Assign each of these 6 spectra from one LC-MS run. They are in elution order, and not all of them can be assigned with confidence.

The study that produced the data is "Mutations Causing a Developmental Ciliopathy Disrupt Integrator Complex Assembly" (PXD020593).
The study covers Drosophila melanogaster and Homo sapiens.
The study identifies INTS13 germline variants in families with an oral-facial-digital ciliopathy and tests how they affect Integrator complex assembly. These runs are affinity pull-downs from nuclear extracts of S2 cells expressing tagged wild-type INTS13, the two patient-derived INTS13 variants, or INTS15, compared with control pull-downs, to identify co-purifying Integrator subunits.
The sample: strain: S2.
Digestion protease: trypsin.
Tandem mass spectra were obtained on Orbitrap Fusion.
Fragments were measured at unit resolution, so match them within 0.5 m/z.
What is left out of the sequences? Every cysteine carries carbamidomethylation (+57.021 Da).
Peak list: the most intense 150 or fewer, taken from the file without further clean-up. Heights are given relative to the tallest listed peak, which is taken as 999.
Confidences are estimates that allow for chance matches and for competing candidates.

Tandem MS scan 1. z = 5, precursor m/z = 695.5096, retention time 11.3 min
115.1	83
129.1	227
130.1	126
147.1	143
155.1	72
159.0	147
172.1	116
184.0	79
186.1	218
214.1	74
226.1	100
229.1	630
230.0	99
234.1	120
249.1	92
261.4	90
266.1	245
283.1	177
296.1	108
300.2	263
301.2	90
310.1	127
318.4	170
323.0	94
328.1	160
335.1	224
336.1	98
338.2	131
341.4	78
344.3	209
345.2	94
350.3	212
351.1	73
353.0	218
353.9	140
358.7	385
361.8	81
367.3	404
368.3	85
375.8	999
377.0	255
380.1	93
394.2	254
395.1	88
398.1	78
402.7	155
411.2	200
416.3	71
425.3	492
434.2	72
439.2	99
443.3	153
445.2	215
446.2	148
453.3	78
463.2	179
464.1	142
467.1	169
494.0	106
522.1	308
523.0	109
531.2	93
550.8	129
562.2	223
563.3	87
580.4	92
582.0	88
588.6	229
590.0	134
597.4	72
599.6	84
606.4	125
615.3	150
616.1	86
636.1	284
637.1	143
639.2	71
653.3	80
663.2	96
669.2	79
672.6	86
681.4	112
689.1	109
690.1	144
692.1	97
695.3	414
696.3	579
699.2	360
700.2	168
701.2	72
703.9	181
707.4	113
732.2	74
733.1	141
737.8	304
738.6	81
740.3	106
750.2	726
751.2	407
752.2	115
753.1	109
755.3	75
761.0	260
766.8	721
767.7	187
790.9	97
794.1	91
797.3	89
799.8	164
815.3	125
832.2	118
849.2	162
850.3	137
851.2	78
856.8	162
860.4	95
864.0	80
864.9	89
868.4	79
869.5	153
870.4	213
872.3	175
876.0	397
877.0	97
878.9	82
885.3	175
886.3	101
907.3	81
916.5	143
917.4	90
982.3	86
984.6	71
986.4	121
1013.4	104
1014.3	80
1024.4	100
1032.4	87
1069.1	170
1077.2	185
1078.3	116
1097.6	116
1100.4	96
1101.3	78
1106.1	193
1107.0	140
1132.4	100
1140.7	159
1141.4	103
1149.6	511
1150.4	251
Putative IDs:
1. HQQQNNVGGNVSGGAGHSN[Deamidated]GNNDENTWHVQTSK - fairly high
Assignments: 147.1 y1, 159.0 Imm-W, 234.1 y2, 266.1 b2, 335.1 y3, 375.8 b6 2+, 425.3 b7 2+, 445.2 y4-H2O, 463.2 y4, 522.1 b4, 523.0 b4 iso1, 562.2 y5, 563.3 y5 iso1, 636.1 b5, 637.1 b5 iso1, 699.2 y6, 700.2 y6 iso1, 732.2 b6-H2O, 737.8 y21 3+, 750.2 b6, 751.2 b6 iso1, 766.8 y22 3+, 849.2 b7, 868.4 y7-NH3, 876.0 y26 3+, 885.3 y7, 886.3 y7 iso1, 916.5 y16 2+, 986.4 y8, 1013.4 y18 2+, 1100.4 y9, 1101.3 y9 iso1, 1106.1 y21 2+, 1149.6 y22 2+

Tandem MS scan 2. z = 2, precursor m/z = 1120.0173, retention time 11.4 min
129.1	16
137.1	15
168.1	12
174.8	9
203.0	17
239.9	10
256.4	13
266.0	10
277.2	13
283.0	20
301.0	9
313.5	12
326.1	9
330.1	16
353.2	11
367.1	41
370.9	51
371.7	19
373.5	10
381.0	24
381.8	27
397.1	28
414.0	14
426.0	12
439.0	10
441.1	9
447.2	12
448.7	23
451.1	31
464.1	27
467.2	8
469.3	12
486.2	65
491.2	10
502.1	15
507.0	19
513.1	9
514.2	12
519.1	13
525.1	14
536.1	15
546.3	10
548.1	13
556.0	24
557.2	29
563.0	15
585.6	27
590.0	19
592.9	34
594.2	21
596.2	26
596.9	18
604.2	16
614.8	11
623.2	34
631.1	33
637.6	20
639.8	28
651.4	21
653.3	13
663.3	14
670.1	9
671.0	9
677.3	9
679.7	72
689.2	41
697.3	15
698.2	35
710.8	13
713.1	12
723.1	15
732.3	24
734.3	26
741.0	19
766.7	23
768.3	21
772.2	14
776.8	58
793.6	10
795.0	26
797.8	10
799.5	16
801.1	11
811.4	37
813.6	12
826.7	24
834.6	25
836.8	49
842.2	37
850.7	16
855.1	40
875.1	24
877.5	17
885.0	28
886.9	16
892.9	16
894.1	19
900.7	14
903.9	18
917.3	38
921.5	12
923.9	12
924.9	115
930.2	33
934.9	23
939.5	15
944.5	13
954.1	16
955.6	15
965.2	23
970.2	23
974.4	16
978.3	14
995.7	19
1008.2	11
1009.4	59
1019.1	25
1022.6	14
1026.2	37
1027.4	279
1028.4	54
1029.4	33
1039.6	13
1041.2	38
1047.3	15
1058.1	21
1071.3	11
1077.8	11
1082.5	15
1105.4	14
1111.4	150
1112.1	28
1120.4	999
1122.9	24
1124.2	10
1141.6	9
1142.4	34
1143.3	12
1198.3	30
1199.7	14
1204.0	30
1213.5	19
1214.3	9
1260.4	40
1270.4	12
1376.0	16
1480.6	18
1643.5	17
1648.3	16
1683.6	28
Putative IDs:
1. GKPSADGGATGAAGN[Deamidated]ATGSGGSQFSK - medium
Assignments: 168.1 b2-H2O, 266.0 b3-NH3, 283.0 b3, 381.0 y3, 441.1 b5, 556.0 b6, 670.1 b8, 723.1 b9-H2O, 842.2 b10, 970.2 b12, 1008.2 y11-H2O, 1026.2 y11, 1027.4 y24 2+, 1041.2 b13, 1198.3 y13, 1213.5 b15, 1214.3 b15 iso1, 1643.5 b21, 1683.6 y20

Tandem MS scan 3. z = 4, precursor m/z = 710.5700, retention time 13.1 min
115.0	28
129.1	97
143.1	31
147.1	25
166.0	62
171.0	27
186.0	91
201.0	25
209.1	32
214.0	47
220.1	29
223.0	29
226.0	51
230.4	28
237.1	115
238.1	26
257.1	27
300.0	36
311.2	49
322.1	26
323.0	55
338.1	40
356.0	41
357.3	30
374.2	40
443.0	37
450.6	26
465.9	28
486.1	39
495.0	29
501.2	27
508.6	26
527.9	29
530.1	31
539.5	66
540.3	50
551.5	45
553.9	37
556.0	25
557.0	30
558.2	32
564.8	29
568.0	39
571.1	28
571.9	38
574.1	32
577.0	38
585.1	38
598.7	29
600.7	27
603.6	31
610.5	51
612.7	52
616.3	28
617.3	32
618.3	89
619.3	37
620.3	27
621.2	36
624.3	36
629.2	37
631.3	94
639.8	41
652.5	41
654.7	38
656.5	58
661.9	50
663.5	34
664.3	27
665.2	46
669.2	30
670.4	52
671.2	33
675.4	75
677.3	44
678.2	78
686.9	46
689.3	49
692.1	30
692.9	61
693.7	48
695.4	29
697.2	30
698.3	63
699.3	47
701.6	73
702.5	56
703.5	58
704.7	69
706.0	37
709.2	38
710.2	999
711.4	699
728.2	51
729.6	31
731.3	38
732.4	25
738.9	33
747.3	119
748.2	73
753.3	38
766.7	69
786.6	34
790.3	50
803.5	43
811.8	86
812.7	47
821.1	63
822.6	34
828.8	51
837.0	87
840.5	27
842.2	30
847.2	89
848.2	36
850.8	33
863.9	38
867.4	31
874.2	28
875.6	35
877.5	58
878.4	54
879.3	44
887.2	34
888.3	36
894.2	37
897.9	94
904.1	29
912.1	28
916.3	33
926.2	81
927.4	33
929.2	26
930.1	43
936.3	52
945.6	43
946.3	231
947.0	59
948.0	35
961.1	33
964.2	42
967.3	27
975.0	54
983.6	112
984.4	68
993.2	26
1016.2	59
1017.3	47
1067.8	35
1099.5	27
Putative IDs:
1. QGAVSMN[Deamidated]GQNGTAEGSPQKYEEDRER - low
2. QGAVSMNGQN[Deamidated]GTAEGSPQKYEEDRER - very low
Assignments, assuming the first: 186.0 b2, 257.1 b3, 618.3 y16 3+, 675.4 y10 2+, 689.3 b7, 747.3 y12 2+, 811.8 y13 2+, 847.2 y14 2+, 897.9 y15 2+, 926.2 y16 2+, 983.6 y17 2+

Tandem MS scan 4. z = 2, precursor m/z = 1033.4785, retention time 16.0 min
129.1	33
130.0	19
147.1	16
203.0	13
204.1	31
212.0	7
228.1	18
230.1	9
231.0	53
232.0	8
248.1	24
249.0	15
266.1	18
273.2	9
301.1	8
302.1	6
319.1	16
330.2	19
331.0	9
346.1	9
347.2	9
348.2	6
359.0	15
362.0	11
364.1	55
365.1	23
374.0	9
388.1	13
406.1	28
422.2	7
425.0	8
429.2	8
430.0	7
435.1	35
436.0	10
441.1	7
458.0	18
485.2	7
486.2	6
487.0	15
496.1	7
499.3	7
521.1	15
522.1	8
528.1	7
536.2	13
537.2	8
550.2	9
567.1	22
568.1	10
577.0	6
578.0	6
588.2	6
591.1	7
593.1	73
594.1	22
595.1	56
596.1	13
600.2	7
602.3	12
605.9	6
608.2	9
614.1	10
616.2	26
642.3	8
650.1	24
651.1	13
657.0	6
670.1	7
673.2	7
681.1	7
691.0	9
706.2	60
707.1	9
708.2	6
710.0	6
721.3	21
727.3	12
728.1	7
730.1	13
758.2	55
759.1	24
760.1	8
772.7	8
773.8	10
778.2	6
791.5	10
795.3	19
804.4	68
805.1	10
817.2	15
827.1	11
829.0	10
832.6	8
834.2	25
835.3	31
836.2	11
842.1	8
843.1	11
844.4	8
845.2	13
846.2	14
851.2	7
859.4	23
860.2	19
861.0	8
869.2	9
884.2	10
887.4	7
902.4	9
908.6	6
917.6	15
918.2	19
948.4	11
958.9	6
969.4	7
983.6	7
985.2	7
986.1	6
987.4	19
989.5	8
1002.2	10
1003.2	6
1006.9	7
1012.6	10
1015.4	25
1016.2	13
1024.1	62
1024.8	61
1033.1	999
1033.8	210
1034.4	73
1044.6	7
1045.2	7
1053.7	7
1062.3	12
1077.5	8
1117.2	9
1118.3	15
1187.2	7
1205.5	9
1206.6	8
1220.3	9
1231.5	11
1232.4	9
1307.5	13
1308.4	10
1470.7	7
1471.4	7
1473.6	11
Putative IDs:
1. TEVQHYSGTN[Deamidated]IELGTACGK - fairly high
2. TEVQ[Deamidated]HYSGTNIELGTACGK - very low
These differ only in where the modification sits.
Assignments, assuming the first: 129.1 y1-H2O, 147.1 y1, 203.0 a2, 204.1 y2, 231.0 b2, 330.2 b3, 346.1 y3-H2O, 364.1 y3, 435.1 y4, 436.0 y4 iso1, 441.1 b4-NH3, 458.0 b4, 536.2 y5, 593.1 y6, 594.1 y6 iso1, 595.1 b5, 596.1 b5 iso1, 616.2 b11 2+, 706.2 y7, 707.1 y7 iso1, 758.2 b6, 759.1 b6 iso1, 835.3 y8, 836.2 y8 iso1, 845.2 b7, 884.2 b8-H2O, 902.4 b8, 948.4 y9, 1024.1 precursor-H2O 2+, 1118.3 b10, 1231.5 b11, 1232.4 b11 iso1, 1473.6 b13

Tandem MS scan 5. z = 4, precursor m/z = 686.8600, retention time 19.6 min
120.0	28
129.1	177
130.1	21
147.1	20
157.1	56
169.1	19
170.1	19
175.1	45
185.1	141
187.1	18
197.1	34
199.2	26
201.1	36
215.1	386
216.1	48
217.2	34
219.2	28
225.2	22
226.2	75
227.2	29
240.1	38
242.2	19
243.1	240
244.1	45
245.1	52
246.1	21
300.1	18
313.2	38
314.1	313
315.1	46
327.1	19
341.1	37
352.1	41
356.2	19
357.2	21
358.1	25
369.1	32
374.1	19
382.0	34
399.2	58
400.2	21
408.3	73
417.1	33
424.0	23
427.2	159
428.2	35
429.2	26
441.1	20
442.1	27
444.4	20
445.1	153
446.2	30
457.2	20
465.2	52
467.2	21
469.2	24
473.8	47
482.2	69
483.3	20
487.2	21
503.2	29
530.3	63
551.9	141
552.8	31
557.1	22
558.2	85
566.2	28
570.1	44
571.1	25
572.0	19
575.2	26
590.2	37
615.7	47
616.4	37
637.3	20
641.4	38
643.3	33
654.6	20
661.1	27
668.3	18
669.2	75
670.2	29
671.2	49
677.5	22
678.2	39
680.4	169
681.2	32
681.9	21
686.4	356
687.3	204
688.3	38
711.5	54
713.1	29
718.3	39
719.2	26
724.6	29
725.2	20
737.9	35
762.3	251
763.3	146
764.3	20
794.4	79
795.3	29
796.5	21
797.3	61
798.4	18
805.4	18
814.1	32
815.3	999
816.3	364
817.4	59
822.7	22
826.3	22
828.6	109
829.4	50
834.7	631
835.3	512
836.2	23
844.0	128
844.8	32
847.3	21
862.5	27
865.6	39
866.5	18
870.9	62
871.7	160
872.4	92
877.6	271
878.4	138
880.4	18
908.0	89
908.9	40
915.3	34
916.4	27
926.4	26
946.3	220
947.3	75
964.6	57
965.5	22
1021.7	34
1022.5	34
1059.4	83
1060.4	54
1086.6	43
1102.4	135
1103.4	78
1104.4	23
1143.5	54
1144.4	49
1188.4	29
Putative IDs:
1. TLPDITSSTVSSTLAAPGN[Deamidated]LISAGSTGPK - fairly high
Assignments: 147.1 y1, 215.1 b2, 427.2 b4, 428.2 b4 iso1, 551.9 y12 2+ or b11 2+, 797.3 b8-H2O, 798.4 b8-H2O iso1, 815.3 b8, 816.3 b8 iso1, 908.0 b19 2+, 1102.4 b11 or y12

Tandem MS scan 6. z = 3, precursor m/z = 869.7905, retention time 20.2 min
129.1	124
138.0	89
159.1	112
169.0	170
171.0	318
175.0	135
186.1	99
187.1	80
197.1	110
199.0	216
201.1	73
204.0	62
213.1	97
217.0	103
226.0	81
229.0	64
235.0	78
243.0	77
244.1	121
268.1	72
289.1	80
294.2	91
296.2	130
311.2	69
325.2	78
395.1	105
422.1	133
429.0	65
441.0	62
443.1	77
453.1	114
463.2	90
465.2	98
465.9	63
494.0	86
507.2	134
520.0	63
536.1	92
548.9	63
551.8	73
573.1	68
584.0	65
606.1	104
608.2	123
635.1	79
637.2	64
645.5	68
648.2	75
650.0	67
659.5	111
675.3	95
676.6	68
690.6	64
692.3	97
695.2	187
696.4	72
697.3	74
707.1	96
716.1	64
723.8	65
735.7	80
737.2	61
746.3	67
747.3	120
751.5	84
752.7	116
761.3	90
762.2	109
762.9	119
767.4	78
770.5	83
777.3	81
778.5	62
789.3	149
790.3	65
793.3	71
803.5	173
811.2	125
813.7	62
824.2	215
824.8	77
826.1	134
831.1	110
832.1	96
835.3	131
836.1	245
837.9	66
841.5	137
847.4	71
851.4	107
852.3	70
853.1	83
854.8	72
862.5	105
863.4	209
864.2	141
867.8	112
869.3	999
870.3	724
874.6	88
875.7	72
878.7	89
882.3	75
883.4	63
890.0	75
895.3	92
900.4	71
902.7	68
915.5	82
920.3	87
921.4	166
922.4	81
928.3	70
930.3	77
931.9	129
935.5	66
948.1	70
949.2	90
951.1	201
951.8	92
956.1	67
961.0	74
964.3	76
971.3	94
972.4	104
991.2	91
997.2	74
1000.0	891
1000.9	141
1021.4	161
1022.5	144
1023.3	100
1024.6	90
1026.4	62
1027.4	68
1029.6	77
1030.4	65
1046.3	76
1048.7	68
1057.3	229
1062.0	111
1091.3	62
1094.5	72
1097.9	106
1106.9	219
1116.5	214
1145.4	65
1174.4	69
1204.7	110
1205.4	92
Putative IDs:
1. TPPVVNPPQVPSHYAPNYPIGHPK via the M+1 peak - high
Assignments: 171.0 a2, 199.0 b2, 244.1 y2, 296.2 b3, 697.3 y12 2+, 789.3 y14 2+, 841.5 b16 2+, 951.8 y17 2+, 1000.0 y18 2+, 1029.6 b10, 1057.3 y19 2+, 1106.9 y20 2+, 1204.7 y22 2+